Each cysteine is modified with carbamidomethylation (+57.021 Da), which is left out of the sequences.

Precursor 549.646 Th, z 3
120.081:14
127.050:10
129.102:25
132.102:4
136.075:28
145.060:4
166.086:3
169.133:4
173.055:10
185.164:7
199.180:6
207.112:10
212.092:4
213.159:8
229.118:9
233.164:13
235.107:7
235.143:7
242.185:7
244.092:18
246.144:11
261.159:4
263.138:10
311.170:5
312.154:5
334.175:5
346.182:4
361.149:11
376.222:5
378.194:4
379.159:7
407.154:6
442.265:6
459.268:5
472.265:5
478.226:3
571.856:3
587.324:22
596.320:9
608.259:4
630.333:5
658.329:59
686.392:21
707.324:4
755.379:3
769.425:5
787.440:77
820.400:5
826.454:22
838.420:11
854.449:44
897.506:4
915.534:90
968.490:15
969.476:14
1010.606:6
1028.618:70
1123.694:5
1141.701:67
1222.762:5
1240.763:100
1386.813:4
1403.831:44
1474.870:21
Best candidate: GDAYVILKTVQLRNG
Assignment confidence: 99%
Alternative assignments: none found
PTMs: none
Formula: C73H123N21O22
Theoretical neutral mass: 1645.9152 Da
Intensity explained: 67%
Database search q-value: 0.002
Observed mass: 1645.916 Da
Identified fragments: 1240.763 (y11), 915.534 (y8), 787.440 (y7), 1028.618 (y9), 1141.701 (y10), 1403.831 (y12), 136.075 (Y immonium), 587.324 (y5), 686.392 (y6), 1474.870 (y13), 244.092 (b3), 263.138 (YV internal), 207.112 (AY-CO internal), 173.055 (b2), 213.159 (VI internal), 379.159 (a4), 242.185 (LK internal), 235.143 (YV-CO internal), 235.107 (AY internal), 185.164 (VI-CO internal), 1010.606 (y9-H2O), 442.265 (TVQL internal), 407.154 (b4), 769.425 (y7-H2O), 1123.694 (y10-H2O), 334.175 (AYV internal), 472.265 (b9-H2O++), 376.222 (YVI internal), 1222.762 (y11-H2O), 459.268 (y4), 145.060 (a2), 1386.813 (y12-NH3), 346.182 (y3)

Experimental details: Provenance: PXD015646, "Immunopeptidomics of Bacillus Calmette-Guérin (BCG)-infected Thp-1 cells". Keep in mind that nobody digested this sample with a protease before measuring it. Data were collected on Orbitrap Fusion Lumos.